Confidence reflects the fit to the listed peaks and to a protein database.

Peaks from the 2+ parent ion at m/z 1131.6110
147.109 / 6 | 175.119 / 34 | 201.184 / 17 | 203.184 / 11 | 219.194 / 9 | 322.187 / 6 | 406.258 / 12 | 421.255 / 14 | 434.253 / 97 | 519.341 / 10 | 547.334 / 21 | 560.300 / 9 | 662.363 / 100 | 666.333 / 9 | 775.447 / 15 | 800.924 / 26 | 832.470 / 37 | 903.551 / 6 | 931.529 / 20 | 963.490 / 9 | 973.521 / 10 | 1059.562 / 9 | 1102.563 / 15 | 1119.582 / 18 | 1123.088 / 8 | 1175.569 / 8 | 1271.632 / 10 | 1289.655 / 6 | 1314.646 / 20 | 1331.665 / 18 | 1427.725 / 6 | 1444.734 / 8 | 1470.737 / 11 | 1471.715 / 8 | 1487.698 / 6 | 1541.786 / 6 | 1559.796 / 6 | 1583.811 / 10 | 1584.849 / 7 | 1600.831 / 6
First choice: [+304.2054]-EIDIGVPDENGRLEVFR
Est. probability: 0.99
PTMs: an iTRAQ 8-plex tag on the N-terminus
Formula: C92[13C]7H160N27[15N]O32
Calculated mass: 2261.1959 Da
Precursor error: +5.1 ppm
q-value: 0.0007
Protein match: Cell division cycle protein 48 (hCdc48, B5Y3R0)
Protein's organism: Phaeodactylum tricornutum
Precursor neutral mass: 2261.207 Da
What each peak is:
175.119 y1
322.187 y2
406.258 a1
421.255 y3
434.253 b1
519.341 a2
547.334 b2
560.300 y9²⁺
662.363 b3
666.333 y11²⁺
775.447 b4
800.924 y14²⁺
832.470 b5
931.529 b6
973.521 y8-NH3
1102.563 y9-NH3
1119.582 y9
1123.088 parent-NH3²⁺
1314.646 y11-NH3
1331.665 y11
1470.737 y13-NH3
1583.811 y14-NH3
1600.831 y14

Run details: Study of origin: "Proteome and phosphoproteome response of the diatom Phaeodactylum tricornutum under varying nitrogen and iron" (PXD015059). Organism of origin: Phaeodactylum tricornutum. Experimental condition: material: cells. Enzymatic digestion was performed using trypsin. MS/MS acquired on LTQ Orbitrap Velos.